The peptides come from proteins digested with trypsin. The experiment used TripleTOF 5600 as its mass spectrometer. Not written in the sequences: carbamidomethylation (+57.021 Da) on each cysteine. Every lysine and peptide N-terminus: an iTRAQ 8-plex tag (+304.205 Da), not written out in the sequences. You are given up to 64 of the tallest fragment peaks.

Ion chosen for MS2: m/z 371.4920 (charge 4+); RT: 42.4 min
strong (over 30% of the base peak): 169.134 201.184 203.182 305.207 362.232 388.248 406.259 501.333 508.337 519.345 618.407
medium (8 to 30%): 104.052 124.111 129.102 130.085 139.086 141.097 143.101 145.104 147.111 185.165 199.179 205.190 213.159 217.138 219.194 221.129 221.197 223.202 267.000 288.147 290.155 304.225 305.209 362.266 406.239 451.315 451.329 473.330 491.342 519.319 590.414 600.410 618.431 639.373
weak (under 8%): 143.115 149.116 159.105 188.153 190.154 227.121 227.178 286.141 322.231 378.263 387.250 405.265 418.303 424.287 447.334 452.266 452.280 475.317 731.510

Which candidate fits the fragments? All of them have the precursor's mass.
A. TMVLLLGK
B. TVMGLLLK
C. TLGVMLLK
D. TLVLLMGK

D. Counting the matched b and y ions gives 3 for A, 2 for B, 3 for C and 7 for D.

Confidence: confident, 99%
Annotated peaks:
- 104.052: immonium M
- 305.209: whole tag
- 378.263: a1
- 406.259: b1
- 451.315: y1
- 491.342: a2
- 501.333: b2-H2O
- 508.337: y2
- 519.345: b2
- 590.414: a3
- 600.410: b3-H2O
- 618.407: b3
- 639.373: y3
- 731.510: b4